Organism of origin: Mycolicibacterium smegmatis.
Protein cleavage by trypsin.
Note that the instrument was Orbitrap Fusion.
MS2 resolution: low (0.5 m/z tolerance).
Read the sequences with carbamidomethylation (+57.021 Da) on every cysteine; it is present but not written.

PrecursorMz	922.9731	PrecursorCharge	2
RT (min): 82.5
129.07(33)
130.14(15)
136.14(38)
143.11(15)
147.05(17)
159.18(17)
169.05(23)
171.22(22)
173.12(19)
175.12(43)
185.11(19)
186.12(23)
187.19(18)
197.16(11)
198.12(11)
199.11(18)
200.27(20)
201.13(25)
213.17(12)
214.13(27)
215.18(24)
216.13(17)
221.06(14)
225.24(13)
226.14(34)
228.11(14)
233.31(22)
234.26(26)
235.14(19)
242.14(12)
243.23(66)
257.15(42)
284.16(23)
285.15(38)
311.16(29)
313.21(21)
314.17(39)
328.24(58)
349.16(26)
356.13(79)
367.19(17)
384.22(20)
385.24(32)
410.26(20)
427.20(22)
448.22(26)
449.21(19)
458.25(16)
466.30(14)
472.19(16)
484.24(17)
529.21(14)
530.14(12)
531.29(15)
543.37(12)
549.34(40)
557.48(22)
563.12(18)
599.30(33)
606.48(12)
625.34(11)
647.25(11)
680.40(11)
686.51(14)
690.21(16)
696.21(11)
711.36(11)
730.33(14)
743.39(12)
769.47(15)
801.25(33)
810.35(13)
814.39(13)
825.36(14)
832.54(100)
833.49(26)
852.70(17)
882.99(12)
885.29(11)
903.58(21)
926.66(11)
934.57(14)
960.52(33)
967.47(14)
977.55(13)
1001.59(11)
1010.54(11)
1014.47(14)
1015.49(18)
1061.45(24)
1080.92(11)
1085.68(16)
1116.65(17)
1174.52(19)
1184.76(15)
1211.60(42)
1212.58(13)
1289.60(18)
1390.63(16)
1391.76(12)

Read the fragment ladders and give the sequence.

The 2+ precursor ion, m/z 922.9731, has neutral mass 1843.932 Da.

y series, read from the C-terminus, beginning at water plus a proton (19.018):
y1 147.05: +128.03 = K/Q
y2 234.26: +87.21 = S
y3 349.16: +114.90 = D
y4 448.22: +99.06 = V
y5 549.34: +101.12 = T
y7 832.54: +283.20 = maybe P + W; order not shown
y8 903.58: +71.04 = A
y9 960.52: +56.94 = G
y10 1061.45: +100.93 = T
y11 1174.52: +113.07 = L/I
y12 1289.60: +115.08 = D
y13 1390.63: +101.03 = T
How far from the last y ion to MH+? 454.31 = unidentified residues

b ladder from the N-terminus, baseline proton = 1.007:
b2 143.11: +142.10 = maybe A + A
b3 200.27: +57.16 = G
b4 257.15: +56.88 = G
b5 356.13: +98.98 = V

b 356.13 plus y 1390.63 differs from the neutral mass plus two protons by 99.19 = V

From these steps alone: [gap 142.10]GGVVTDLTGA[gap 283.20]TVDS(K/Q). Leu and Ile weigh the same, so both are written L.

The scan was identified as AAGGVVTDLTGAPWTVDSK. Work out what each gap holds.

AA accounts for the 142.10 gap (calc. 142.074).
PW accounts for the 283.20 gap (calc. 283.132).
Peptide mass: 1843.932 Da (calculated).

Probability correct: 99%
Peaks accounted for:
y1-H2O: 129.07
b2: 143.11
y1: 147.05
immonium W: 159.18
b3: 200.27
y2: 234.26
b4: 257.15
a5: 328.24
y3: 349.16
b5: 356.13
a6: 427.20
y4: 448.22
y5-H2O or y10²⁺: 531.29
y5: 549.34
y7: 832.54
y7 iso1: 833.49
y8: 903.58
y9: 960.52
y10: 1061.45
y11: 1174.52
y12: 1289.60
y13: 1390.63
y13 iso1: 1391.76